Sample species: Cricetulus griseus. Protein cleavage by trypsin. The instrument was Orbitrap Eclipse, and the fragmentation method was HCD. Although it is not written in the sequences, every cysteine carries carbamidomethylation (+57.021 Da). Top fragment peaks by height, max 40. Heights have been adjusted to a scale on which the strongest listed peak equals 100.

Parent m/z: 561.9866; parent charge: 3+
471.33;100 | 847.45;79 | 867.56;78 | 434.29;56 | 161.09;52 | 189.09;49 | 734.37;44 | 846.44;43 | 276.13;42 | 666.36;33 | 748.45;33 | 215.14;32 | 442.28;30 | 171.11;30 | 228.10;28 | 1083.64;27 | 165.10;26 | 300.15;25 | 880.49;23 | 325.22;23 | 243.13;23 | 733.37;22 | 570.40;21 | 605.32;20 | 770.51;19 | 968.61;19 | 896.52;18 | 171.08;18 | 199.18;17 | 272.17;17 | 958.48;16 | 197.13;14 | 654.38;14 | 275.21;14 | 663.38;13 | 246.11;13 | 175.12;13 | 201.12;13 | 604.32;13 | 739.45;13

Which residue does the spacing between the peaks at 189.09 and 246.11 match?
A residue mass of 57.02, that of glycine (G), matches the observed gap of 57.02.

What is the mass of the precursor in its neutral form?
Taking the proton mass 1.00728 off the m/z and then multiplying by 3 gives 1682.938 Da.

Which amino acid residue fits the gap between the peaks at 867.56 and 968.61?
The residue matching the gap of 101.05 is threonine (T), residue mass 101.05.

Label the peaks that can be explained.
y2 +KK: 275.21
y4 +PV: 471.33
y5 +V: 570.40
y7 +SL: 770.51
y8 +P: 867.56
y8++: 434.29
y9 +T: 968.61
y10 +D: 1083.64
y12++ +EL: 663.38
y14++ +GL: 748.45
b2 +ST: 189.09
b3 +G: 246.11
y12-H2O++: 654.38
b2-H2O: 171.08
b3-H2O: 228.10
a2: 161.09
int. GL: 171.11
int. VP: 197.13
int. SL: 201.12
int. LE-CO: 215.14
int. LE: 243.13
int. GLE: 300.15
int. PVK: 325.22

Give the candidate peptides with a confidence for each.
STGLELDTPSLVPVKK
Confidence: very high, 99%

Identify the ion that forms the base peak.
The signal at m/z 471.33 is annotated y4: the last 4 residues (PVKK), charge 1+.

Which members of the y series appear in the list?
y2, y4, y5, y7, y8, y9, y10, y12 and y14.

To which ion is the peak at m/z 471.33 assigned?
m/z 471.33 represents y4, namely the last 4 residues (PVKK), charge 1+.